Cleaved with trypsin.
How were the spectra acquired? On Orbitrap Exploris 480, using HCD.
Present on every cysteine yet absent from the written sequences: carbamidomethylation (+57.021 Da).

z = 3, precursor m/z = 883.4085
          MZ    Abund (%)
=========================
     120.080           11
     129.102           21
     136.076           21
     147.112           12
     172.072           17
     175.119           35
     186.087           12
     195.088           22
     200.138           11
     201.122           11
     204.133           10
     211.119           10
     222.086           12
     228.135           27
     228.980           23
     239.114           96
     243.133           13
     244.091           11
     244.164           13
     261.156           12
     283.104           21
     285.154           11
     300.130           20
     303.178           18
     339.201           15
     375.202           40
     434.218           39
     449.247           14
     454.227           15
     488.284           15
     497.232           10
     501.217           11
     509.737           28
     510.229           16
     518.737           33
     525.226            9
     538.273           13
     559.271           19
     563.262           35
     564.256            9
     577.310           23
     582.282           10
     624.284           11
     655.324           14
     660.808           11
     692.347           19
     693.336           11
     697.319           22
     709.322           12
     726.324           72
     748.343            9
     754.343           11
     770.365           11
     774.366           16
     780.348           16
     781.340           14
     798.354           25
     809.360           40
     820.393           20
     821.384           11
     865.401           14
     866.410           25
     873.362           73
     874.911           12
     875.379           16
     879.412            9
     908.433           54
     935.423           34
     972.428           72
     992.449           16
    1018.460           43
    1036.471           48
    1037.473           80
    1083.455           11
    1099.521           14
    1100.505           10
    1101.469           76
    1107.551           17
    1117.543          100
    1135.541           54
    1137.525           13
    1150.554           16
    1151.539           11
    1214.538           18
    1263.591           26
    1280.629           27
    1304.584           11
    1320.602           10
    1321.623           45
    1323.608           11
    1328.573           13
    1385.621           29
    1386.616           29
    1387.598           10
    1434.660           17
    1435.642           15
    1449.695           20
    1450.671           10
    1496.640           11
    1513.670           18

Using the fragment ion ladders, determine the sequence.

The precursor sits at m/z 883.4085 with charge 3+, so the neutral mass is 2647.204 Da.

The y ladder begins at 19.018 (water plus a proton) and is read from the C-terminus:
y1 175.119: +156.101 = R
y2 303.178: +128.059 = Q
y3 434.218: +131.040 = M
y4 563.262: +129.044 = E
y5 726.324: +163.062 = Y
y6 873.362: +147.038 = M(+15.99)
y7 972.428: +99.066 = V
y8 1101.469: +129.041 = E
y9 1214.538: +113.069 = L/I
y11 1385.621: +171.083 = maybe G + N; order not shown
y12 1513.670: +128.049 = Q
Last y -> MH+ (whole peptide): 1134.54 = a gap of unknown composition

We read the b series from the N-terminus, starting from a proton (1.007):
b2 239.114: +238.107 = maybe H + T; order not shown
b4 449.247: +210.133 = maybe L/I + P; order not shown
b5 577.310: +128.063 = Q
b6 692.347: +115.037 = D
b7 820.393: +128.046 = Q
b8 935.423: +115.030 = D
b9 1036.471: +101.048 = T
b10 1135.541: +99.070 = V
b11 1263.591: +128.050 = Q
b12 1320.602: +57.011 = G
b13 1434.660: +114.058 = N

These steps get as far as <gap 238.107><gap 210.133>QDQDTVQGNLEVM(ox)YEMQR, leaving the gaps open. L is written for L/I.

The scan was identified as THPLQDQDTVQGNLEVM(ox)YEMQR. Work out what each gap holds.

- TH: calculated 238.107, observed 238.107
- PL: calculated 210.137, observed 210.133
Total: 2647.201 Da calculated, 2647.204 Da from the precursor.

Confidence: confident
Peaks accounted for: 1117.54: b10-H2O; 239.11: b2; 1037.47: y8-CH4SO; 1101.47: y8; 873.36: y6; 972.43: y7; 726.32: y5; 1135.54: b10; 908.43: y7-CH4SO; 1036.47: b9; 1321.62: y11-CH4SO; 1018.46: b9-H2O; 809.36: y6-CH4SO; 434.22: y3; 563.26: y4; 175.12: y1; 935.42: b8; 518.74: b9++; 1386.62: y11 isotope; 1385.62: y11; 509.74: b9-H2O++; 228.14: internal VQ; 1263.59: b11; 798.35: y13-NH3++; 577.31: b5; 697.32: internal PLQDQD; 136.08: imm. Y; 300.13: internal QGN; 820.39: b7; 692.35: b6; 559.27: b10-H2O++; 303.18: y2; 1214.54: y9; 1513.67: y12; 172.07: internal GN; 1434.66: b13; 510.23: b9-NH3++; 1150.55: y9-CH4SO; 774.37: b14++; 339.20: internal PLQ; 454.23: internal PLQD; 449.25: b4; 243.13: internal LE; 709.32: b13-NH3++; 186.09: internal QG; 200.14: internal VQ-CO; 1496.64: y12-NH3; 1083.46: y8-H2O; 201.12: internal TV; 244.09: internal QD; 660.81: b12++; 285.15: internal VQG; 211.12: a2; 1320.60: b12; 879.41: b16-H2O++; 748.34: y12-H2O++